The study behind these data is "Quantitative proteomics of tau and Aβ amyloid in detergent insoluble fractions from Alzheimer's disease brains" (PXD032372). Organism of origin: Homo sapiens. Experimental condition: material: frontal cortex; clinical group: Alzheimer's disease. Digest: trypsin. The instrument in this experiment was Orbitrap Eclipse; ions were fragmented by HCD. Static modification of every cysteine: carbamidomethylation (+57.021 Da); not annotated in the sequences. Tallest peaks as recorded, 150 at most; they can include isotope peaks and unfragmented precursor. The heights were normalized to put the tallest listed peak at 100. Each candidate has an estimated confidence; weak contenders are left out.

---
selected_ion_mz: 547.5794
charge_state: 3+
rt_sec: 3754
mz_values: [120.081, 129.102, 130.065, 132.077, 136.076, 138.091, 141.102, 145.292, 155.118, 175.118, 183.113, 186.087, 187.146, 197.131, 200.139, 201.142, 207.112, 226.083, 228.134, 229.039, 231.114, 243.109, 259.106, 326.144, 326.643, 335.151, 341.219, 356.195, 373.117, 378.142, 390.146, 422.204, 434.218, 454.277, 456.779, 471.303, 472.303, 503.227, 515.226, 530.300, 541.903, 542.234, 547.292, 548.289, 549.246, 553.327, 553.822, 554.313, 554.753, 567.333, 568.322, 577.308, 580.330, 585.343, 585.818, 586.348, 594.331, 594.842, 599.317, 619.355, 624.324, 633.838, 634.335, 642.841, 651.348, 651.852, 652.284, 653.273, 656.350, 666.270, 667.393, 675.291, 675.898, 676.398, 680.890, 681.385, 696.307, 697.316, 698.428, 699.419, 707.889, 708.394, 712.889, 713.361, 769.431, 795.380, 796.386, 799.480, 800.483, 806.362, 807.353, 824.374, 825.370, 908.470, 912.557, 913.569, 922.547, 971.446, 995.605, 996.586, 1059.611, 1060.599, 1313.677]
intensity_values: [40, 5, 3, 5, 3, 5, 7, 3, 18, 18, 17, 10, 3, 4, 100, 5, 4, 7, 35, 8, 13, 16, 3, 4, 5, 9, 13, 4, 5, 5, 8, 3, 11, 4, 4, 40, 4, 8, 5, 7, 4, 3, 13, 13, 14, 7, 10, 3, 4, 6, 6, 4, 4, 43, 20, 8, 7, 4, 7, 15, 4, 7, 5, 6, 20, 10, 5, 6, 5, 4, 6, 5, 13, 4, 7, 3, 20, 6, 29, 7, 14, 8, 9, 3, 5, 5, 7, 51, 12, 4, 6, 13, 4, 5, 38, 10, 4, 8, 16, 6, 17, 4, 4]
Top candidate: QFQEHFQFDVCR
Reliability: 0.99
Modifications: only the fixed ones | Formula: C73H101N21O21S | Explained intensity: 17% | Cleavages seen: 8 of 11 | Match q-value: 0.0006 | Taxon: Homo sapiens | Precursor neutral mass: 1639.716 Da | Order not fixed by the main ion series: Q1-E4
Labelled peaks: y1 at 175.118; y2 at 335.151; y3 at 434.218; y4 at 549.246; y5 at 696.307; y6 at 824.374; y7 at 971.446; y8²⁺ at 554.753; y6-H2O at 806.362; y6-NH3 at 807.353; b2-NH3 at 259.106; b4-H2O at 515.226; b5-H2O at 652.284; b5-NH3 at 653.273; b5-H2O²⁺ at 326.643; parent-NH3³⁺ at 541.903; imm(F) at 120.081; parent-NH3³⁺ M+1 at 542.234; y5 M+1 at 697.316; y6 M+1 at 825.370